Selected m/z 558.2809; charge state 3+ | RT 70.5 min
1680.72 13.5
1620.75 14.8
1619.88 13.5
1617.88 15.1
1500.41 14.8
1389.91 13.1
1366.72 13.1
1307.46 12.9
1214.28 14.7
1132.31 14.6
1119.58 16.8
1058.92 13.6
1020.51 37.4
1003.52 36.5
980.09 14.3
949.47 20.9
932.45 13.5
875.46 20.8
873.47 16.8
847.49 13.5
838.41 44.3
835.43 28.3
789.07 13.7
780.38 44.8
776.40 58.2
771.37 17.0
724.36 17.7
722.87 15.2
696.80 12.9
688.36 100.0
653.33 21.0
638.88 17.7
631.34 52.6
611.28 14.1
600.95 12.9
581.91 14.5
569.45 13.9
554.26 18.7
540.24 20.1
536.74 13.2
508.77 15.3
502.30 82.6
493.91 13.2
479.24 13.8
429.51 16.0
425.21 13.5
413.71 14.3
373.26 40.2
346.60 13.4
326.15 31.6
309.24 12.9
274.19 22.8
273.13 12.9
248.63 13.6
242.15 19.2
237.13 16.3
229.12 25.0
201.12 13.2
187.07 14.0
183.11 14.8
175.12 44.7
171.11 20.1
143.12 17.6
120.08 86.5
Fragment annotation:
- 120.08: imm. F
- 143.12: internal VA-CO
- 171.11: internal VA
- 175.12: y1+
- 187.07: internal GE
- 201.12: a2+
- 229.12: b2+
- 237.13: internal HV
- 274.19: y2+
- 326.15: internal STH
- 373.26: y3+
- 425.21: internal STHV
- 502.30: y4+
- 554.26: b5+
- 631.34: y5+
- 653.33: b6+
- 688.36: y6+
- 722.87: y13++
- 724.36: b7+
- 771.37: y14-H2O++
- 780.38: y14++
- 835.43: y7+
- 838.41: b8+
- 932.45: y8-NH3+
- 949.47: y8+
- 1020.51: y9+
- 1119.58: y10+
Best candidate: LDSTHVANFGEEVVR 99%
Mass error: -0.5 ppm; Explained intensity: 59%; Bonds covered: 12 of 14; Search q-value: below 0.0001; Taxon: Chlamydomonas reinhardtii; Residues whose order the peaks leave open: S3-H5

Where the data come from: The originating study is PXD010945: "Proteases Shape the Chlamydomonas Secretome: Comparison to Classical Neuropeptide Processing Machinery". The sample was prepared from Chlamydomonas reinhardtii. Sample details: material: soluble secretome of mating gametes; extract: SDS-PAGE gel slice, tryptic digest. The protease here was trypsin. The data come from Orbitrap Fusion.